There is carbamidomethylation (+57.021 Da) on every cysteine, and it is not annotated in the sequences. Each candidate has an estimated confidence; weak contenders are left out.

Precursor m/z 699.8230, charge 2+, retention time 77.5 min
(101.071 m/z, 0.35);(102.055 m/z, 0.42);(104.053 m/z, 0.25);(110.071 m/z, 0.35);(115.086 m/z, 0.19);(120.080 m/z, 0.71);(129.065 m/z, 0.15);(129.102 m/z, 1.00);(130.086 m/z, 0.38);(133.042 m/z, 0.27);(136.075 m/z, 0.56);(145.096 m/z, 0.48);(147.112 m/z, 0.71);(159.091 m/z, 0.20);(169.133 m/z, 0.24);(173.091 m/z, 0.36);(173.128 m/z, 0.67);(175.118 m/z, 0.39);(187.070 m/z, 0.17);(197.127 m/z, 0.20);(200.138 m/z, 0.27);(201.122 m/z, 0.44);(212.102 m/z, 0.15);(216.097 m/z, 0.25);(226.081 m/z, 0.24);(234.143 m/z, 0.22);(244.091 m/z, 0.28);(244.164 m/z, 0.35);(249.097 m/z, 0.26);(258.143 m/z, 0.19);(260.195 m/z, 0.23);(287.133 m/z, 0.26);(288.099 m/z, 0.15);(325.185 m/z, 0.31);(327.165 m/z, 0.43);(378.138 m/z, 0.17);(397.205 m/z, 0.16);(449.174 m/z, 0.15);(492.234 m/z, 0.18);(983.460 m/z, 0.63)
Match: TANEPWTMAYSK
ID confidence: 99%
Formula: C62H91N15O20S | Precursor mass error: +2.1 ppm | Intensity explained: 43% | Backbone bonds with an ion: 6 of 11 | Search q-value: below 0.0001 | Precursor neutral mass: 1397.631 Da
Fragment assignments: 129.102 is y1-H2O, 147.112 is y1, 983.460 is y8, 136.075 is immonium Y, 145.096 is a2, 102.055 is immonium E, 130.086 is y1-NH3, 173.091 is b2, 287.133 is b3, 104.053 is immonium M, 234.143 is y2, 159.091 is immonium W, 492.234 is y8(2+), 397.205 is y3

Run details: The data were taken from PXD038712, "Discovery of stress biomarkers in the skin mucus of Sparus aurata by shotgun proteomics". Species of origin: Sparus aurata. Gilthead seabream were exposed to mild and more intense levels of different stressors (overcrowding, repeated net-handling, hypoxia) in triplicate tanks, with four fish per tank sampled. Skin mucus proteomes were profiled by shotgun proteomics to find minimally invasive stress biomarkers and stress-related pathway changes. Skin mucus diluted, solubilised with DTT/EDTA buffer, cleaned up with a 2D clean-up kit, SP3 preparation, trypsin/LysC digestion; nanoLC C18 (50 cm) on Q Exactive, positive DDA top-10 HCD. The sample: material: skin mucus; treatment: hypoxia. The protease used was trypsin. Data acquired on Q Exactive.